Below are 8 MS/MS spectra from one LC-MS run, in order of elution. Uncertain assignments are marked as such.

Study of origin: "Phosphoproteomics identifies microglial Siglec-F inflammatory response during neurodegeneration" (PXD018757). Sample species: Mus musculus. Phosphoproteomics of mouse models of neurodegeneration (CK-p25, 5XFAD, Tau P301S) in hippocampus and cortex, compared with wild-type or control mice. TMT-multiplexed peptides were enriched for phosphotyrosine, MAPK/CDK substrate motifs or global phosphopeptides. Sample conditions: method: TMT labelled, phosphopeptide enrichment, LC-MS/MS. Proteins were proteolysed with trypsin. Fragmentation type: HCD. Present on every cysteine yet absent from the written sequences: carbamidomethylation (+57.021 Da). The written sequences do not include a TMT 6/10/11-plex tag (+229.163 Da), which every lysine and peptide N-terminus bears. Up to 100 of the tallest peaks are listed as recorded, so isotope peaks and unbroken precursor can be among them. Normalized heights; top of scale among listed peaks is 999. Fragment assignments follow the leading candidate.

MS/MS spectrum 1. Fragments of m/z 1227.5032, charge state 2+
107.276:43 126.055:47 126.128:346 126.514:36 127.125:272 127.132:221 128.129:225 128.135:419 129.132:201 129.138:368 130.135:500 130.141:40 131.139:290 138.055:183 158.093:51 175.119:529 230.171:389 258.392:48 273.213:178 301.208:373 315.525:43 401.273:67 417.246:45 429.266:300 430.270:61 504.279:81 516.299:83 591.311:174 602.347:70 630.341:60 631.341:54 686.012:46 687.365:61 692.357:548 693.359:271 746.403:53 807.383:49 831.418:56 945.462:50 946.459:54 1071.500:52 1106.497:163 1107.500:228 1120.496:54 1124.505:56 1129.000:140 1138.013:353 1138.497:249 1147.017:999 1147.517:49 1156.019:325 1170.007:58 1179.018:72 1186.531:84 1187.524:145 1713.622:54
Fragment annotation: 126.128 -> reporter ion | 127.125 -> reporter ion | 127.132 -> reporter ion | 128.129 -> reporter ion | 128.135 -> reporter ion | 129.132 -> reporter ion | 129.138 -> reporter ion | 130.135 -> reporter ion | 130.141 -> reporter ion | 131.139 -> reporter ion | 158.093 -> y1-17 | 175.119 -> y1 | 230.171 -> whole tag | 273.213 -> a1 | 301.208 -> b1 | 401.273 -> a2 | 417.246 -> y3 | 429.266 -> b2 | 430.270 -> b2 isotope | 504.279 -> y4 | 516.299 -> b3 | 591.311 -> y5 | 602.347 -> a4 | 630.341 -> b4 | 687.365 -> b5 | 692.357 -> y6 | 693.359 -> y6 isotope | 807.383 -> y7 | 831.418 -> b7 | 945.462 -> b8 | 946.459 -> b8 isotope | 1071.500 -> b10-98 | 1106.497 -> y10-64 | 1186.531 -> b11-98
Match: AQSNGSGNGS(ph)DSEM(ox)DTSSLER
Confidence: likely
Other possibilities: AQSNGSGNGSDS(ph)EM(ox)DTSSLER (long shot)
Localization is not certain.
Observed mass: 2452.992 Da

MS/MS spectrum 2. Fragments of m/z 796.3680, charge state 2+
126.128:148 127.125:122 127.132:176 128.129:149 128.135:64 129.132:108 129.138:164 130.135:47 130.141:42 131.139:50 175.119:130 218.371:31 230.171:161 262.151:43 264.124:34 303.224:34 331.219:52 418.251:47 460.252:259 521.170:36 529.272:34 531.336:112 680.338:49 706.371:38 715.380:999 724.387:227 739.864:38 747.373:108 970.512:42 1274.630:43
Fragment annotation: 126.128 -> reporter ion | 127.125 -> reporter ion | 127.132 -> reporter ion | 128.129 -> reporter ion | 128.135 -> reporter ion | 129.132 -> reporter ion | 129.138 -> reporter ion | 130.135 -> reporter ion | 130.141 -> reporter ion | 131.139 -> reporter ion | 175.119 -> y1 | 230.171 -> whole tag | 262.151 -> y2 | 303.224 -> a1 | 331.219 -> b1 | 418.251 -> b2 | 460.252 -> y4 | 529.272 -> y5-98 | 531.336 -> b3 | 747.373 -> precursor-98^2
Match: TSLM(ox)SAES(ph)PTSR
Confidence: very likely
Other possibilities: TSLM(ox)S(ph)AESPTSR (long shot)
Localization is not certain.
Explained intensity: 57% | Observed mass: 1590.721 Da

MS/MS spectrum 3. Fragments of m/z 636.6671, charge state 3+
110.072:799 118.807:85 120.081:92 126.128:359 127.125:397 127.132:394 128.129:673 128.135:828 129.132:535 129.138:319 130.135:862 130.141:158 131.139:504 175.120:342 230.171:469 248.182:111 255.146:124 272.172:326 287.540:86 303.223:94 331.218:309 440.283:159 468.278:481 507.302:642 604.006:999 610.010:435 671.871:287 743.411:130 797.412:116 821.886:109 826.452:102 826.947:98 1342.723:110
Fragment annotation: 110.072 -> imm H | 126.128 -> reporter ion | 127.125 -> reporter ion | 127.132 -> reporter ion | 128.129 -> reporter ion | 128.135 -> reporter ion | 129.132 -> reporter ion | 129.138 -> reporter ion | 130.135 -> reporter ion | 130.141 -> reporter ion | 131.139 -> reporter ion | 175.120 -> y1 | 230.171 -> whole tag | 255.146 -> y2-17 | 272.172 -> y2 | 303.223 -> a1 | 331.218 -> b1 | 440.283 -> a2 | 468.278 -> b2 | 507.302 -> y7^2 | 604.006 -> precursor-98^3 | 671.871 -> y10-98^2 | 797.412 -> b5-98 | 1342.723 -> y10-98
Match: THPYS(ph)PKSEAPR
Confidence: very likely
Other possibilities: none found
Explained intensity: 89% | Observed mass: 1906.979 Da

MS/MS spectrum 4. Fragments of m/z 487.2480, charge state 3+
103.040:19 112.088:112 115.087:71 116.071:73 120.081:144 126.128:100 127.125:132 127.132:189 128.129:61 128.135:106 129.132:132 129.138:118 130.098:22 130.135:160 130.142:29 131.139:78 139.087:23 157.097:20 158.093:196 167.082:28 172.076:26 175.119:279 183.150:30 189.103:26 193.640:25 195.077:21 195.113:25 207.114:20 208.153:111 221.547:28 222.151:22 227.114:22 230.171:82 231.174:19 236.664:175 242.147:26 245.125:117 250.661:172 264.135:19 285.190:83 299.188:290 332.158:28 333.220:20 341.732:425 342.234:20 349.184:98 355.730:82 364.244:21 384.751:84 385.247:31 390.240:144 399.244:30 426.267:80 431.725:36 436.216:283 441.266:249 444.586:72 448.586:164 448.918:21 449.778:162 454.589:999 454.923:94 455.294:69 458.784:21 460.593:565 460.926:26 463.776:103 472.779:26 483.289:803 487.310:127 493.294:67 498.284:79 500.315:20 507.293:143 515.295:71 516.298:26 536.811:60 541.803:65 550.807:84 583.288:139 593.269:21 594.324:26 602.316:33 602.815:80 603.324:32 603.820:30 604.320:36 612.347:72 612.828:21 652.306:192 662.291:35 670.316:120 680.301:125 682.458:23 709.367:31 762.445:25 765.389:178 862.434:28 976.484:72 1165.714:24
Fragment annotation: 112.088 -> imm R-17 | 120.081 -> imm F | 126.128 -> reporter ion | 127.125 -> reporter ion | 127.132 -> reporter ion | 128.129 -> reporter ion | 128.135 -> reporter ion | 129.132 -> reporter ion | 129.138 -> reporter ion | 130.135 -> reporter ion | 130.142 -> reporter ion | 131.139 -> reporter ion | 158.093 -> y1-17 | 175.119 -> y1 | 193.640 -> b1^2 | 222.151 -> b2^2 | 230.171 -> whole tag | 231.174 -> whole tag isotope | 242.147 -> b3-17^2 | 245.125 -> y2-17 | 250.661 -> b3^2 | 299.188 -> b4^2 | 332.158 -> y3-17 | 349.184 -> y3 | 355.730 -> b5^2 | 390.240 -> b6-98^2 | 426.267 -> b2-17 | 431.725 -> y8-98^2 | 436.216 -> y4 | 454.589 -> precursor-98^3 | 454.923 -> precursor-98^3 isotope | 463.776 -> b7-98^2 | 483.289 -> b3-17 | 500.315 -> b3 | 507.293 -> b8-98^2 | 550.807 -> b9-98^2 | 583.288 -> y5 | 594.324 -> b10-98^2 | 652.306 -> y6-98 | 765.389 -> y7-98 | 976.484 -> y10-98
Match: RGGPIS(ph)FSSSR
Confidence: near certain
Other possibilities: none found
Explained intensity: 60% | Observed mass: 1458.722 Da

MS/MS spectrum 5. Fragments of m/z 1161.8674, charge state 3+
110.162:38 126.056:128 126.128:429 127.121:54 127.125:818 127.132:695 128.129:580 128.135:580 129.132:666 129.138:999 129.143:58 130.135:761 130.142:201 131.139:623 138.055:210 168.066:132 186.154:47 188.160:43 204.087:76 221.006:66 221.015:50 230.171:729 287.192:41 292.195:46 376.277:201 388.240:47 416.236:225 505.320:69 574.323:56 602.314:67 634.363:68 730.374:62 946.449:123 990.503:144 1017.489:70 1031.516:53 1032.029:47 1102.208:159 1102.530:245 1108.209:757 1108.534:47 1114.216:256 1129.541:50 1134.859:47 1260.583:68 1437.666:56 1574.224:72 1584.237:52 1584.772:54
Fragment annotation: 126.128 -> reporter ion | 127.121 -> reporter ion | 127.125 -> reporter ion | 127.132 -> reporter ion | 128.129 -> reporter ion | 128.135 -> reporter ion | 129.132 -> reporter ion | 129.138 -> reporter ion | 129.143 -> reporter ion | 130.135 -> reporter ion | 130.142 -> reporter ion | 131.139 -> reporter ion | 230.171 -> whole tag | 287.192 -> b1 | 376.277 -> y1 | 388.240 -> a2 | 416.236 -> b2 | 505.320 -> y2 | 574.323 -> a3 | 602.314 -> b3 | 634.363 -> y3 | 730.374 -> b4 | 946.449 -> b6 | 1017.489 -> b7 | 1260.583 -> b9 | 1437.666 -> y11
Match: GEWQSEAQDTM(ox)KT(ph)GSSTNNNEEEK
Confidence: long shot
Other possibilities: GEWQSEAQDT(ph)M(ox)KTGSSTNNNEEEK (long shot); GEWQSEAQDTM(ox)KTGSS(ph)TNNNEEEK (long shot); GEWQSEAQDTM(ox)KTGS(ph)STNNNEEEK (long shot)
Localization is not certain.
Observed mass: 3482.580 Da

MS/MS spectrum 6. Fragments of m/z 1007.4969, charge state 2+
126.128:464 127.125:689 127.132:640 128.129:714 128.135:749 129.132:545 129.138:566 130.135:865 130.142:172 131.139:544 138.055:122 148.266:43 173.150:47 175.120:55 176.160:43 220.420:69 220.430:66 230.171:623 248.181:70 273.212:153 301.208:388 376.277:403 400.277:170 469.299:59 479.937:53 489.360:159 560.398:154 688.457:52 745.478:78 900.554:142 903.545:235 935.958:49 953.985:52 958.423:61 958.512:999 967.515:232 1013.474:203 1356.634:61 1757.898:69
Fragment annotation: 126.128 -> reporter ion | 127.125 -> reporter ion | 127.132 -> reporter ion | 128.129 -> reporter ion | 128.135 -> reporter ion | 129.132 -> reporter ion | 129.138 -> reporter ion | 130.135 -> reporter ion | 130.142 -> reporter ion | 131.139 -> reporter ion | 230.171 -> whole tag | 273.212 -> a1 | 301.208 -> b1 | 376.277 -> y1 | 400.277 -> b2 | 469.299 -> b3-98 | 489.360 -> y2 | 560.398 -> y3 | 688.457 -> y5 | 745.478 -> y6 | 903.545 -> y8 | 958.512 -> precursor-98^2 | 1013.474 -> b8-98 | 1356.634 -> b13-98
Match: AVS(ph)EEGNDSAGGAALK
Confidence: near certain
Other possibilities: none found
Explained intensity: 89% | Observed mass: 2012.979 Da

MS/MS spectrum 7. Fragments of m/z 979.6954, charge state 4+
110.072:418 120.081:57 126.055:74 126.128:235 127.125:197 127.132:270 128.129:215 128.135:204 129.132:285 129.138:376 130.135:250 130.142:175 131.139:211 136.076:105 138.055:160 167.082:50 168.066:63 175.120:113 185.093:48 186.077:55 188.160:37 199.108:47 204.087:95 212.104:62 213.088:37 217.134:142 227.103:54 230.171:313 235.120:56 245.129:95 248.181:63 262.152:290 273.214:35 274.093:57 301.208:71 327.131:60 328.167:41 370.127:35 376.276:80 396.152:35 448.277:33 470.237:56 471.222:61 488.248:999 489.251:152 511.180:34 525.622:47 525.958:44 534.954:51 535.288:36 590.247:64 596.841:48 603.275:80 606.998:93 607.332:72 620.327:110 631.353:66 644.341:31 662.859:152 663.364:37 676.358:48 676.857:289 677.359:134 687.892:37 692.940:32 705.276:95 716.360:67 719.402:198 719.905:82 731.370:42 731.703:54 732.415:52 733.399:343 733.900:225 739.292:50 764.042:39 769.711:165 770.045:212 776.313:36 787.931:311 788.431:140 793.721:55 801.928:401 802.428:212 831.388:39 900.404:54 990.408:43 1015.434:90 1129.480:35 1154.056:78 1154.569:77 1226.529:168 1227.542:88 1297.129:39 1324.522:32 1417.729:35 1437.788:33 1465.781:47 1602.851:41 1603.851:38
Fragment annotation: 110.072 -> imm H | 120.081 -> imm F | 126.128 -> reporter ion | 127.125 -> reporter ion | 127.132 -> reporter ion | 128.129 -> reporter ion | 128.135 -> reporter ion | 129.132 -> reporter ion | 129.138 -> reporter ion | 130.135 -> reporter ion | 130.142 -> reporter ion | 131.139 -> reporter ion | 175.120 -> y1 | 185.093 -> internal DP-28 | 199.108 -> internal PE-28 | 212.104 -> internal PN | 213.088 -> internal DP | 217.134 -> internal PF-28 | 227.103 -> internal PE | 230.171 -> whole tag | 235.120 -> internal HP | 245.129 -> internal PF | 262.152 -> y2 | 273.214 -> a1 | 301.208 -> b1 | 327.131 -> internal DPN | 448.277 -> b2 | 470.237 -> y4-18 | 471.222 -> y4-17 | 488.248 -> y4 | 489.251 -> y4 isotope | 534.954 -> b10^3 | 535.288 -> b10^3 isotope | 590.247 -> internal PFTED | 596.841 -> b7^2 | 603.275 -> y5 | 620.327 -> b4 | 676.857 -> b8^2 | 677.359 -> b8^2 isotope | 705.276 -> internal PFTEDD | 716.360 -> y6 | 731.370 -> b15^3 | 731.703 -> b15^3 isotope | 733.399 -> b9^2 | 733.900 -> b9^2 isotope | 769.711 -> b16^3 | 770.045 -> b16^3 isotope | 801.928 -> b10^2 | 802.428 -> b10^2 isotope | 831.388 -> y7 | 900.404 -> y8-98 | 1015.434 -> y9-98 | 1129.480 -> y10-98 | 1154.056 -> b16^2 | 1226.529 -> y11-98 | 1227.542 -> y11-98 isotope | 1437.788 -> a9 | 1465.781 -> b9 | 1602.851 -> b10 | 1603.851 -> b10 isotope
Match: AFGDKQSCLHPFTEDDAVDPNDS(ph)DIDPESR
Confidence: near certain
Other possibilities: none found
Explained intensity: 76% | Observed mass: 3914.752 Da

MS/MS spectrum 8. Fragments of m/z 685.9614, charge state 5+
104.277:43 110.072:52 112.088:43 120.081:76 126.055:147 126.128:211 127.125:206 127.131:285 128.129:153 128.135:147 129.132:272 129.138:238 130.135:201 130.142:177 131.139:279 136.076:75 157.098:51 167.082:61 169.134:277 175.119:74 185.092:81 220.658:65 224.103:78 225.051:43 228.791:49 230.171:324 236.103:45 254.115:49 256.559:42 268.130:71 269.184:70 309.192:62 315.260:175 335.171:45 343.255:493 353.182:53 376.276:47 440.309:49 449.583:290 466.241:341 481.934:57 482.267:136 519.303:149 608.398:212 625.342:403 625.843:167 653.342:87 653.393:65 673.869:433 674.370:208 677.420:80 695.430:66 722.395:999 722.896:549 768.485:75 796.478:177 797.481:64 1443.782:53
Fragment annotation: 112.088 -> imm R-17 | 120.081 -> imm F | 126.128 -> reporter ion | 127.125 -> reporter ion | 127.131 -> reporter ion | 128.129 -> reporter ion | 128.135 -> reporter ion | 129.132 -> reporter ion | 129.138 -> reporter ion | 130.135 -> reporter ion | 130.142 -> reporter ion | 131.139 -> reporter ion | 157.098 -> internal PS-28 | 167.082 -> internal PS-18 | 175.119 -> y1 | 185.092 -> internal PS | 230.171 -> whole tag | 315.260 -> a1 | 343.255 -> b1 | 353.182 -> internal PPAS | 440.309 -> b2 | 449.583 -> y10^3 | 466.241 -> y4 | 481.934 -> y11^3 | 519.303 -> y7^2 | 608.398 -> b4 | 625.342 -> y9^2 | 625.843 -> y9^2 isotope | 673.869 -> y10^2 | 674.370 -> y10^2 isotope | 677.420 -> b5-18 | 695.430 -> b5 | 722.395 -> y11^2 | 722.896 -> y11^2 isotope | 768.485 -> a6 | 796.478 -> b6 | 797.481 -> b6 isotope | 1443.782 -> y11
Match: LPPASTPTS(ph)PSSPGLSPVPPPDKVDGFSR
Confidence: long shot
Other possibilities: LPPASTPTSPSS(ph)PGLSPVPPPDKVDGFSR (long shot); LPPASTPTSPSSPGLS(ph)PVPPPDKVDGFSR (long shot); LPPASTPTSPS(ph)SPGLSPVPPPDKVDGFSR (long shot)
Localization is not certain.
Observed mass: 3424.771 Da